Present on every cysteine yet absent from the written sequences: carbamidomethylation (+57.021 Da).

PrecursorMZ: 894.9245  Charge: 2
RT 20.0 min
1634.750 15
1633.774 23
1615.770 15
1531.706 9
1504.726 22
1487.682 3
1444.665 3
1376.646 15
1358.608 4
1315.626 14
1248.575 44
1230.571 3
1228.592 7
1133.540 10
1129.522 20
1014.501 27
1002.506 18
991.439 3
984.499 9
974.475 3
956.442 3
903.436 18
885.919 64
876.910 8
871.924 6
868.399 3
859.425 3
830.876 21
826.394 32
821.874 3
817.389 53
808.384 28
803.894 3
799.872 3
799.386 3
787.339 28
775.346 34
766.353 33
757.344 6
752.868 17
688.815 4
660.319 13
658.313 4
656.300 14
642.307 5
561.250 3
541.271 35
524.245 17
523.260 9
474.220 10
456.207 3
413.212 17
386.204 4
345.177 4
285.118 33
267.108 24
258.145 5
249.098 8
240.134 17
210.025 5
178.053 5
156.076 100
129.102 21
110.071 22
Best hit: KESESVDKVMDQKEH - 99%
Elemental formula: C73H121N21O29S
Monoisotopic mass: 1787.8360 Da
Precursor mass error: -0.9 ppm
Share of listed intensity explained: 88%
Bonds covered: 14 of 14
Protein: Heterogeneous nuclear ribonucleoprotein D0 (HNRNPD, Q14103)
Residues: 146-160
Precursor neutral mass: 1787.834 Da
Residues whose order the peaks leave open: none
Assigned peaks: 156.076 (y1), 885.919 (p-H2O 2+), 817.389 (b14 2+), 1248.575 (b11), 541.271 (y4), 775.346 (b7), 766.353 (y13 2+), 285.118 (y2), 808.384 (b14-H2O 2+), 787.339 (y6), 1014.501 (y8), 267.108 (y2-H2O), 1633.774 (b14), 110.071 (imm H), 1504.726 (b13), 830.876 (y14 2+), 1129.522 (y9), 1002.506 (b9), 903.436 (b8), 752.868 (b13 2+), 413.212 (y3), 524.245 (y4-NH3), 240.134 (b2-H2O), 1615.770 (b14-H2O), 1376.646 (b12), 656.300 (y5), 1315.626 (y11), 660.319 (b6), 474.220 (b4), 1133.540 (b10), 523.260 (y4-H2O), 984.499 (b9-H2O), 1531.706 (y13), 1228.592 (y10), 757.344 (b7-H2O), 258.145 (b2), 642.307 (b6-H2O), 345.177 (b3), 386.204 (internal QKE), 1358.608 (b12-H2O), 658.313 (y11 2+), 688.815 (b12 2+), 868.399 (y7-H2O), 821.874 (y14-H2O 2+), 1230.571 (b11-H2O), 456.207 (b4-H2O), 561.250 (b5), 1444.665 (y12)

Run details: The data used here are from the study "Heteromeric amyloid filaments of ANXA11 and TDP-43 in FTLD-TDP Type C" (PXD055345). Species sampled: Homo sapiens. Conditions of this sample: material: prefrontal cortex, sarkosyl-insoluble filament extract; clinical group: FTLD-TDP type C; extract: sarkosyl-insoluble, chymotrypsin digest; fraction: 1. Protease for the digest: chymotrypsin. Data were collected with HCD fragmentation on Q Exactive Plus.